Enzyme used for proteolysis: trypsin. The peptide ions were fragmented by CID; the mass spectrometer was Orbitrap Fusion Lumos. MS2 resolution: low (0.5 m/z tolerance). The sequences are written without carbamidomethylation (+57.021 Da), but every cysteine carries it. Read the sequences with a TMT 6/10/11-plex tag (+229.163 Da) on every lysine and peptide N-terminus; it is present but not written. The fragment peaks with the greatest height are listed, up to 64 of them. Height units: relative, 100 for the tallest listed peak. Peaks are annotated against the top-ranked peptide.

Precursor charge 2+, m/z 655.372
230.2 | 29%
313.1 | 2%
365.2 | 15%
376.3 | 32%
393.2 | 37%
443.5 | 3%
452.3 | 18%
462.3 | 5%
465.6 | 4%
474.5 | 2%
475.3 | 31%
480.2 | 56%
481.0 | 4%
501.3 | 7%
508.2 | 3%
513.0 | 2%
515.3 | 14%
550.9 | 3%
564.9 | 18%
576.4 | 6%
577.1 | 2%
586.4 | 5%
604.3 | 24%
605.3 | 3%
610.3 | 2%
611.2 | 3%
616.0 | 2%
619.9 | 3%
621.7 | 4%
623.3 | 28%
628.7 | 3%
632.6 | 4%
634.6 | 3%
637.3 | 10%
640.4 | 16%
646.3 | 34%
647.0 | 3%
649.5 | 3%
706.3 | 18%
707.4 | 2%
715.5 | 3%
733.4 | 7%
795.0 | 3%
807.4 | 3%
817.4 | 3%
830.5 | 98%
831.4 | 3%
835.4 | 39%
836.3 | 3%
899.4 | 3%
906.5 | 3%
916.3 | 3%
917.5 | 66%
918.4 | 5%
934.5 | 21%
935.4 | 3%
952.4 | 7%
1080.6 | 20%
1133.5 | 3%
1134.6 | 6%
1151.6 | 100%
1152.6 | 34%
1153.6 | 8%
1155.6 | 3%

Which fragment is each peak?
y1 +K: 376.3
y2 +V: 475.3
y3 +E: 604.3
y4 +E: 733.4
y5 +P: 830.5
y6 +S: 917.5
b1 +Y: 393.2
b2 +S: 480.2
b4 +PE: 706.3
b5 +E: 835.4
b6 +V: 934.5
y3-H2O: 586.4
b2-H2O: 462.3
b5-H2O: 817.4
a1: 365.2
a2: 452.3
a6: 906.5
precursor-H2O^2: 646.3
y3 13C: 605.3
b4 13C: 707.4
y5 13C: 831.4
b5 13C: 836.3
y6 13C: 918.4
b6 13C: 935.4

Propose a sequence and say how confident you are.
YSPEEVK
Certainty: 0.99
Close rivals: none close

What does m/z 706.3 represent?
The peak at m/z 706.3 comes from b4, that is, the first 4 residues (YSPE), charge 1+.

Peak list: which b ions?
b1, b2, b4, b5 and b6.